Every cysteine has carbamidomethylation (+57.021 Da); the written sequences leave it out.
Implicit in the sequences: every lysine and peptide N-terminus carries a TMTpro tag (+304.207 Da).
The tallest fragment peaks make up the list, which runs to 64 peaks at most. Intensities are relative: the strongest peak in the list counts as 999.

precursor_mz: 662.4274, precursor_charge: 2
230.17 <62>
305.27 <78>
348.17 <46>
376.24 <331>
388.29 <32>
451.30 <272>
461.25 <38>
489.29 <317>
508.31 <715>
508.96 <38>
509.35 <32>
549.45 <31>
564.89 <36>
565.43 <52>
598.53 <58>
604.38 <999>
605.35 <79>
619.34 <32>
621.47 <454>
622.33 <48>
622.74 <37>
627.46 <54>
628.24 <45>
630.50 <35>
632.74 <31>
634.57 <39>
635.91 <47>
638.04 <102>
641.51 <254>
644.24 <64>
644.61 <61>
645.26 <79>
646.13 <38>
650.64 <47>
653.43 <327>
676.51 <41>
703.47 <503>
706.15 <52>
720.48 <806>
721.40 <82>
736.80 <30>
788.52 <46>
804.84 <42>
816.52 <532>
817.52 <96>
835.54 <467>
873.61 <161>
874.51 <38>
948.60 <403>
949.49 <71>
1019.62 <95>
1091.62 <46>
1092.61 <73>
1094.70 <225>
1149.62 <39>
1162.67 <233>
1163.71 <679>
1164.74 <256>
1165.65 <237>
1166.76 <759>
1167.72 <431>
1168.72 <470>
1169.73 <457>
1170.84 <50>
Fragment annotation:
m/z 348.17: a1
m/z 376.24: b1
m/z 451.30: y1
m/z 461.25: a2
m/z 489.29: b2
m/z 508.31: y2
m/z 604.38: b3
m/z 605.35: b3 isotope
m/z 621.47: y3
m/z 622.33: y3 isotope
m/z 653.43: precursor-H2O²⁺
m/z 703.47: b4
m/z 720.48: y4
m/z 721.40: y4 isotope
m/z 788.52: a5
m/z 816.52: b5
m/z 835.54: y5
m/z 873.61: b6
m/z 874.51: b6 isotope
m/z 948.60: y6
m/z 949.49: y6 isotope
Putative peptide: AIDVLGK
Confidence: 0.99
Other contenders: -
Formula: C48[13C]14H108N10[15N]4O16 | Theoretical neutral mass: 1322.8419 Da | Precursor mass error: -1.2 ppm | Share of listed intensity explained: 54% | Measured neutral mass: 1322.840 Da | Stretches of unproven order: none

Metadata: The sample was sourced from Streptomyces formicae. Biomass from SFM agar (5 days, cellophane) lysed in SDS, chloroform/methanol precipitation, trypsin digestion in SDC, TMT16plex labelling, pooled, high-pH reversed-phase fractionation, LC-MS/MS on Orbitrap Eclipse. Recorded for this sample: material: whole-cell biomass; medium: SFM agar; time: 5 days growth. For digestion, trypsin was used. The peptide ions were fragmented by CID; the mass spectrometer was Orbitrap Eclipse. Fragment m/z values are accurate only to about 0.5.